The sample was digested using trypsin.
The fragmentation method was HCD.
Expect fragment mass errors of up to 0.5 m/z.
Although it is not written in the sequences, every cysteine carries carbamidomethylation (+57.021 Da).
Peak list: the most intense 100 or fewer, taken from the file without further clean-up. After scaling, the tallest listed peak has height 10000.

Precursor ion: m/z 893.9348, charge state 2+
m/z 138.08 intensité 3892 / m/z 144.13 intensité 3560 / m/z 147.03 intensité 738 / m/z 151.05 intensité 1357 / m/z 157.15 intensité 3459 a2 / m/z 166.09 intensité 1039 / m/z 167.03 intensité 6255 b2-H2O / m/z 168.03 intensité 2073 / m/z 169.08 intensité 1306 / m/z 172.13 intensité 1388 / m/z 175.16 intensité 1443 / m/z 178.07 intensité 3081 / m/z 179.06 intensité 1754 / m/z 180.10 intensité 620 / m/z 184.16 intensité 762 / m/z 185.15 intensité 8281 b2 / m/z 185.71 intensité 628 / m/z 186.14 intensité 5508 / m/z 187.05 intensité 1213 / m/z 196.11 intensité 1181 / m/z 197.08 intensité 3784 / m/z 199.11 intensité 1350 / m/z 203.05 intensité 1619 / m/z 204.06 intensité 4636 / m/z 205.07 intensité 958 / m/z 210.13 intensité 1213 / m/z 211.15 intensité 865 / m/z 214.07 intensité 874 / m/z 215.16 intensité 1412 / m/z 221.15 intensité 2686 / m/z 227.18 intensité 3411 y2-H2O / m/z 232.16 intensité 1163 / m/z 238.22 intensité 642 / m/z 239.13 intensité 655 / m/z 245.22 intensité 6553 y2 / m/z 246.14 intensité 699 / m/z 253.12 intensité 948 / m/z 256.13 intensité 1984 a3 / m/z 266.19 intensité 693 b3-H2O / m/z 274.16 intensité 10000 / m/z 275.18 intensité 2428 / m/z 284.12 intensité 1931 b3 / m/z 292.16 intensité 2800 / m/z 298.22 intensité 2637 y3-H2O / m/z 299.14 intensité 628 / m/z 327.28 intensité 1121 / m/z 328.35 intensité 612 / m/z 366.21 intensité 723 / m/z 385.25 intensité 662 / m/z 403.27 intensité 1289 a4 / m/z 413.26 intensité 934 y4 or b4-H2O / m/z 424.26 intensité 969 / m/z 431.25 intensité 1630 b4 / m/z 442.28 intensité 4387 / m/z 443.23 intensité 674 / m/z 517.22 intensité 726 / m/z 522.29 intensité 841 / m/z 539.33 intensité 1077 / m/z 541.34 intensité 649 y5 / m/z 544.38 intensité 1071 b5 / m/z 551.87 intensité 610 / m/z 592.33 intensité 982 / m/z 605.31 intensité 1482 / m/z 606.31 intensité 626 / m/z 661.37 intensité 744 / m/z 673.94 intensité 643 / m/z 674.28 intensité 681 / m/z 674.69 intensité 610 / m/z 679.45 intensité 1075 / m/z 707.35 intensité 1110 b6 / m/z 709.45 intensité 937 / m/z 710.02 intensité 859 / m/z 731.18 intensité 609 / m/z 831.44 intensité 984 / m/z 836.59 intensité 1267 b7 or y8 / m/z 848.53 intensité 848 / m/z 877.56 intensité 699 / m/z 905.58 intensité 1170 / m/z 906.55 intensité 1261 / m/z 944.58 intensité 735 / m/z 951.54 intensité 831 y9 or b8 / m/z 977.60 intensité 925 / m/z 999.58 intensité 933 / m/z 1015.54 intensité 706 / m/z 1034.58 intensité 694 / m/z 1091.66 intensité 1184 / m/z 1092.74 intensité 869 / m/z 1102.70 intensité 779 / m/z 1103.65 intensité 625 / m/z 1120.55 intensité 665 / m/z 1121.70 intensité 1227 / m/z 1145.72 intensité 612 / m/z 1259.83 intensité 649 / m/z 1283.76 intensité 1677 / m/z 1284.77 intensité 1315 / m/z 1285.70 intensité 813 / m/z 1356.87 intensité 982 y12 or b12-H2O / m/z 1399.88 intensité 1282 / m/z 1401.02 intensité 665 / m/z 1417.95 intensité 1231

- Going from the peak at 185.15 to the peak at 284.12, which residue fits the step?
  For a gap of 98.97, the match is valine (V), with residue mass 99.07.

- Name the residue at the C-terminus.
  E, glutamate.

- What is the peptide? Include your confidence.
  SPVFLYEDHTGKPAPE
P(correct): 0.99
Other candidates: nothing close

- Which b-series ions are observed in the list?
  b2, b3, b4, b5 and b6.

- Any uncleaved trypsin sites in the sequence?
  No.

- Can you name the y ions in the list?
  y2 and y5.